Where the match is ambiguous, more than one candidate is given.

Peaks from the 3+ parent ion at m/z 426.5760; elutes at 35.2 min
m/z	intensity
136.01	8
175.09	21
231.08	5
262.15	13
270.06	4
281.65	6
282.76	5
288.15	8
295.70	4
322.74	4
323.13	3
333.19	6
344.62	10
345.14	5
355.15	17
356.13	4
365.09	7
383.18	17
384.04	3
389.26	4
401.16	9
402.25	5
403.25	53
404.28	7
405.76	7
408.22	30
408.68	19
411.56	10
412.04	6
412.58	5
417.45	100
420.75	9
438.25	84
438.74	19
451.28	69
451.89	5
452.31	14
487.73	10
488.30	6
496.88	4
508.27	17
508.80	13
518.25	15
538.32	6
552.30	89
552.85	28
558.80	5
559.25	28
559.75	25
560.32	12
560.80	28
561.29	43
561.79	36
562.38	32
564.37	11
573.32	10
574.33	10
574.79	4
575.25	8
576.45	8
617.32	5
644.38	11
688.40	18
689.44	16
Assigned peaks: y1 (175.09), y3 (403.25), y4 (518.25), y5 (617.32), y6 (688.40), y6++ (344.62), b5++ (438.25), b6++ (487.73), b7++ (552.30), b2-NH3 (573.32), b3-NH3 (644.38), precursor-H2O+++ (420.75), y3 isotope (404.28)
Hits:
- (+304.21)-REAVDVER, probability 0.99
Modified residues: a TMTpro tag on the N-terminus | Precursor error: +0.1 ppm | Bond coverage: 6 of 7 | Species: Streptomyces formicae

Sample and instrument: organism=Streptomyces formicae. Conditions of this sample: material: whole-cell biomass; medium: SFM agar; time: 5 days growth. The proteins underwent trypsin digestion. The spectra come from Orbitrap Eclipse, and fragmentation was by CID. Fragments were measured at unit resolution, so match them within 0.5 m/z.